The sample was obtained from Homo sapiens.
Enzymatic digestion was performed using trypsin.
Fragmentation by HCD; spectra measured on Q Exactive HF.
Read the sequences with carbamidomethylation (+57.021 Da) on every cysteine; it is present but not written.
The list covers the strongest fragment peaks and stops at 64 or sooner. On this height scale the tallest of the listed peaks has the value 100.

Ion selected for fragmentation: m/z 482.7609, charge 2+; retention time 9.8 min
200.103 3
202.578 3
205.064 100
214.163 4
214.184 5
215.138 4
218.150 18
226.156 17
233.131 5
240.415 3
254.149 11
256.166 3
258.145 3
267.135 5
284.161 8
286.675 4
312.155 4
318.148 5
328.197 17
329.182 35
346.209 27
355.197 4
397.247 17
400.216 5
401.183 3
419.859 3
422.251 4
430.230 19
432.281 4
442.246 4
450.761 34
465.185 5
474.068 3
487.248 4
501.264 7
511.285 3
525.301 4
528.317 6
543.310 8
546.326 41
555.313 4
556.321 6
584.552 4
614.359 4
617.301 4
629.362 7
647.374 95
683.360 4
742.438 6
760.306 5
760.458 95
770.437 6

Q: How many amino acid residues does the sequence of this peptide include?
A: Its length is 8 residues.

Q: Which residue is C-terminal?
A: That is lysine (K).

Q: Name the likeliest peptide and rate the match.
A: GM(ox)ITK(lac)QAK
How sure: 90%
Other possibilities: none found

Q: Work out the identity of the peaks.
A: [(200.10, "internal QA"), (205.06, "b2"), (215.14, "internal IT"), (218.15, "y2"), (254.15, "b3-CH4SO"), (318.15, "b3"), (328.20, "y3-H2O"), (329.18, "y3-NH3"), (346.21, "y3"), (355.20, "b4-CH4SO"), (401.18, "b4-H2O"), (430.23, "internal TK(lac)Q"), (450.76, "precursor-CH4SO^2"), (501.26, "internal TK(lac)QA"), (528.32, "y4-H2O"), (546.33, "y4"), (555.31, "b5-CH4SO"), (629.36, "y5-H2O"), (647.37, "y5"), (760.46, "y6")]